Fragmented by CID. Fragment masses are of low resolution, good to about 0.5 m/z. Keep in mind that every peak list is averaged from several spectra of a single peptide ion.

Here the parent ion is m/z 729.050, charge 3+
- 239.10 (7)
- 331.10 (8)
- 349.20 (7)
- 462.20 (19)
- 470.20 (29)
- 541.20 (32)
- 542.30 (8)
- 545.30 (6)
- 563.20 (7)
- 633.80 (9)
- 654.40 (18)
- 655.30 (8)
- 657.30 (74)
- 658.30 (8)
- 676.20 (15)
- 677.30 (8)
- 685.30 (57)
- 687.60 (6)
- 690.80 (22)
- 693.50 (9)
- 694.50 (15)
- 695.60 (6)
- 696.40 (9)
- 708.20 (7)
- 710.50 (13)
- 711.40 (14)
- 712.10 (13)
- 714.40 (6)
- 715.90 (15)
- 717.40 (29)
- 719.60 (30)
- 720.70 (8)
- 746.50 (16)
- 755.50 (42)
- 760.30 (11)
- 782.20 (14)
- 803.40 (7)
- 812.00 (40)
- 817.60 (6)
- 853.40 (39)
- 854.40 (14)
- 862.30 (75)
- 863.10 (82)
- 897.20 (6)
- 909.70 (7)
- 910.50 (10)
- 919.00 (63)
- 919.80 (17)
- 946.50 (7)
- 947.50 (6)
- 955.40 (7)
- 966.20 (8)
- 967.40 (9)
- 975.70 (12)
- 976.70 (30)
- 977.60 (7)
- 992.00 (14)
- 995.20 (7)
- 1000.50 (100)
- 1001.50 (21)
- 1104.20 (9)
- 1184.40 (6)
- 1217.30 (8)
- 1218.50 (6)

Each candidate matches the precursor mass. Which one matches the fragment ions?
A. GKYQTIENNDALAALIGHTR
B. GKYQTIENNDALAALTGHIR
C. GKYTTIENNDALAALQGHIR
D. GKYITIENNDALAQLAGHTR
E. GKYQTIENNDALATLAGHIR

Choice D (GKYITIENNDALAQLAGHTR). Compare the matched b and y ions: 7 for A, 5 for B, 5 for C, 19 for D and 5 for E.

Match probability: 99%
Fragment matches: b3-H2O at 331.10, b3 at 349.20, b4 at 462.20, y4 at 470.20, y5 at 541.20, y5+i at 542.30, b5-H2O at 545.30, b5 at 563.20, y12^2 at 633.80, y6 at 654.40, y6+i at 655.30, b6 at 676.20, b6+i at 677.30, y13^2 at 690.80, b13-H2O^2 at 693.50, y14-H2O^2 at 746.50, y14^2 at 755.50, y7 at 782.20, y15^2 at 812.00, y8 at 853.40, y8+i at 854.40, y16^2 at 862.30, y17^2 at 919.00, b18-H2O^2 at 946.50, b18^2 at 955.40, y18^2 at 1000.50